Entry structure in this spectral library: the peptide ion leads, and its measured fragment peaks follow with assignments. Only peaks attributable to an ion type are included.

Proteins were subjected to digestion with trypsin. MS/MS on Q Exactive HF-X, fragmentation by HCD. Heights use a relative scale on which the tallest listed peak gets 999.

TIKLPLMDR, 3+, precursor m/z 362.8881
104.055	82 immonium M
158.095	37 y1-17
175.122	497 y1
183.151	41 internal LP-28
187.147	541 a2
197.133	28 b2-18
211.147	53 internal LP
215.143	99 b2
242.190	105 internal IK
247.078	41 internal MD
273.123	85 y2-17
277.192	60 b5^2+
290.150	210 y2
316.170	107 y5^2+
339.245	52 internal KLP
343.239	82 b3
355.276	35 internal IKL
404.165	73 y3-17
421.192	999 y3
438.315	219 b4-18
452.331	38 internal IKLP
456.325	410 b4
534.279	221 y4
535.365	39 b5-18
553.380	103 b5
631.332	427 y5
744.420	127 y6
P(correct): 99%